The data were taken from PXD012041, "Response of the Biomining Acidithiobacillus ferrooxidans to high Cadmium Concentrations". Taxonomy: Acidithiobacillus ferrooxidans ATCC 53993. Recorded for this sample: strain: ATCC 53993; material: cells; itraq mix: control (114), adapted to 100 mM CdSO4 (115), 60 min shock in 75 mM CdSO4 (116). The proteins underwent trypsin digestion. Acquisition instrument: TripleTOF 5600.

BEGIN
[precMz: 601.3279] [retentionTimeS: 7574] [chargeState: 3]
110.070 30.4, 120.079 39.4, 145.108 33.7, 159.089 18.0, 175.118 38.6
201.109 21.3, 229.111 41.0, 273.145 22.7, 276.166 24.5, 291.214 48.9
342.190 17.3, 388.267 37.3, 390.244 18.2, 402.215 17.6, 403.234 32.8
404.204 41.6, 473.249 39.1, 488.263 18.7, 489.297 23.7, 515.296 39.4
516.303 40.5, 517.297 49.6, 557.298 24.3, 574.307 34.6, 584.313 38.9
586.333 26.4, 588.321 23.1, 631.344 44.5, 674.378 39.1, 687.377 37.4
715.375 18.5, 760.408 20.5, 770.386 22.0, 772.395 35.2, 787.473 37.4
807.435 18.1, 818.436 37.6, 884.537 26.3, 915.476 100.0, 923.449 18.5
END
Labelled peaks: whole tag 145.108, y1 175.118, b3 515.296, b4-H2O 584.313, y6 687.377, b5-H2O 770.386, y8 915.476
Assignment: (+144.10)-LQESWVPMLQEAAR, probability 0.90
Mods: an iTRAQ 4-plex tag on the N-terminus; Elemental formula: C77[13C]3H128N21[15N]O23S; Theoretical neutral mass: 1800.9314 Da; Error: +16.9 ppm; Intensity explained: 24%; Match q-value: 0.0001; From protein: IclR family transcriptional regulator (DN052_07845, A0A2W1K310); Taxon: Acidithiobacillus ferrooxidans; Precursor neutral mass: 1800.962 Da